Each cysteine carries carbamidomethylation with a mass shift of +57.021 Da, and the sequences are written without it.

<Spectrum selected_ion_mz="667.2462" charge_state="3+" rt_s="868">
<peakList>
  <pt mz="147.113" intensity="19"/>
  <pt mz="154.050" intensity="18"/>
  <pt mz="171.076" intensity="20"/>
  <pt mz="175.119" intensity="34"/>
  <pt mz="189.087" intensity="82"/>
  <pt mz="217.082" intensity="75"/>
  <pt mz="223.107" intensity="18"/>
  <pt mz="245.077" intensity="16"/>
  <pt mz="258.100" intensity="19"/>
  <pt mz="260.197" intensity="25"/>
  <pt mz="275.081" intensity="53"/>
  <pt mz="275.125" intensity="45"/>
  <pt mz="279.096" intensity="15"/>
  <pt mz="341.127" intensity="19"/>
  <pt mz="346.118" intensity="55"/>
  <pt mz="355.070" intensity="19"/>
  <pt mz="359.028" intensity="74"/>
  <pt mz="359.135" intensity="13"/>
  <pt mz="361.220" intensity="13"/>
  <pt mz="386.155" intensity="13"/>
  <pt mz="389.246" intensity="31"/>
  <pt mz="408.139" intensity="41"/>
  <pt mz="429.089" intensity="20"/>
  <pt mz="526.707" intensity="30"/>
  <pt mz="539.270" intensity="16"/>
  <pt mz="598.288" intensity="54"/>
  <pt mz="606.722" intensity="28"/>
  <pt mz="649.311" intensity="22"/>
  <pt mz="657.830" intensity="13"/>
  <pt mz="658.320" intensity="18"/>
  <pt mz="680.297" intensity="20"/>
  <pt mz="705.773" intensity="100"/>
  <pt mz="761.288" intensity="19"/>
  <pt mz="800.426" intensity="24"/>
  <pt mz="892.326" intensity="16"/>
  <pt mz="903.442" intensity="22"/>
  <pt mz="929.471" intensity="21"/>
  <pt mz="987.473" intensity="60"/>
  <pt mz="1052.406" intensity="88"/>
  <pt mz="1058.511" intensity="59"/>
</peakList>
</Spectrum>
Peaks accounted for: [(175.119, "y1+ +R"), (680.297, "y5+"), (1052.406, "y8+ +PCD"), (526.707, "y8++"), (606.722, "y9++ +C"), (705.773, "y11++ +PT"), (892.326, "y14++ +EDE"), (217.082, "b2+ +SE"), (761.288, "y12-H2O++"), (189.087, "a2+"), (245.077, "int. ED"), (341.127, "int. PTC-H2O"), (359.135, "int. PTC")]
Rank 1: SEEDEPTCPCDCCGKR [90%]
Modifications: only the fixed ones; Calculated mass: 1998.7176 Da; Matched intensity: 40%; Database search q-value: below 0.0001; Source protein: Uncharacterized protein (QR46_3618, A0A132NQK6); Protein's organism: Giardia duodenalis; Residues the ladder does not order: S1-E2, E3-E5, P6-T7, P9-D11, C12-K15

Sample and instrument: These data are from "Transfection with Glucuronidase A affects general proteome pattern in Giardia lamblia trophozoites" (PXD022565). Sample from Giardia duodenalis assemblage B. Protease for the digest: trypsin. How were the spectra acquired? On Q Exactive HF, using HCD.